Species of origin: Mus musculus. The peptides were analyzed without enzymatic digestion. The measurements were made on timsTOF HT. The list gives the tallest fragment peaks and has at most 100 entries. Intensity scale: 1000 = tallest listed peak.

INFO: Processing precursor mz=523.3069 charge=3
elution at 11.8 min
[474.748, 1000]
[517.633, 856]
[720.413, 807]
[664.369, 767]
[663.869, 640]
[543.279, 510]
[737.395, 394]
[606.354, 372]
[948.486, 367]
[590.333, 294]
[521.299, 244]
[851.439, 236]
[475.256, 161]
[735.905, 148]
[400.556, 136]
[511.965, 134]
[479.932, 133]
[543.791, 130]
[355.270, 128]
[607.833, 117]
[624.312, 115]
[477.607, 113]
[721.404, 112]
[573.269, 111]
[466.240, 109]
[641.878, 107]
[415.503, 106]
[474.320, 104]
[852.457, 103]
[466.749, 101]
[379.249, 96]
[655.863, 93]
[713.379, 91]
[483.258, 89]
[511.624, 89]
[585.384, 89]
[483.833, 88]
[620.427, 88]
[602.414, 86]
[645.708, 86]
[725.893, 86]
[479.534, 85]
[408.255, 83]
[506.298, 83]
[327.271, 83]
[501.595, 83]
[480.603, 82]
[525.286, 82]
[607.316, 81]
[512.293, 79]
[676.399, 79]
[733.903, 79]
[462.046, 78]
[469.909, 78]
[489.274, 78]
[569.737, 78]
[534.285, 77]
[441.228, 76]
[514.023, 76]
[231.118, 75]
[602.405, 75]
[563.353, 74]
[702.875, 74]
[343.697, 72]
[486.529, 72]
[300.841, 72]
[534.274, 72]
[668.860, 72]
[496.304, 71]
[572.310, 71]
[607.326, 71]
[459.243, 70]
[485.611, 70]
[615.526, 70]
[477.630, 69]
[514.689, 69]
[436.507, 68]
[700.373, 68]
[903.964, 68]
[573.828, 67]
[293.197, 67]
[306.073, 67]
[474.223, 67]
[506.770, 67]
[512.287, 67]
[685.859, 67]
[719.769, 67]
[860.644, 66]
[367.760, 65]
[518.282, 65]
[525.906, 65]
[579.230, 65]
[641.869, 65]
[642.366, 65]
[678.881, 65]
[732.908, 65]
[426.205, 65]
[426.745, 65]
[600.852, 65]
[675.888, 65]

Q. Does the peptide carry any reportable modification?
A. None to report.

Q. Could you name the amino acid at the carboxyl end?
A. Residue: leucine or isoleucine (L/I).

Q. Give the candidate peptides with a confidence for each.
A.
- KIIKHPNFNSRTL	very strong

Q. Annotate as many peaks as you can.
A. 590.333 (y5), 737.395 (y6), 851.439 (y7), 948.486 (y8), 474.748 (y8++), 543.279 (y9++), 607.326 (y10++), 663.869 (y11++), 720.413 (y12++), 355.270 (b3), 620.427 (b5), 572.310 (y5-H2O), 466.240 (y8-NH3++), 534.274 (y9-H2O++), 602.414 (b5-H2O), 517.633 (prec-NH3+++), 379.249 (int IKH), 664.369 (y11++ isotope)

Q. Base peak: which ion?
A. Peak at m/z 474.748, assigned y8++: the last 8 residues (PNFNSRTL), charge 2+.

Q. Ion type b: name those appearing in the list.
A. b3 and b5.

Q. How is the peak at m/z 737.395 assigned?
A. The ion observed at m/z 737.395 is y6. It represents the last 6 residues (FNSRTL), charge 1+.

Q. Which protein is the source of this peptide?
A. Trypsin-4 (Try4, Q9R0T7), residues 92 to 104 (other genes whose proteins hold it: 1).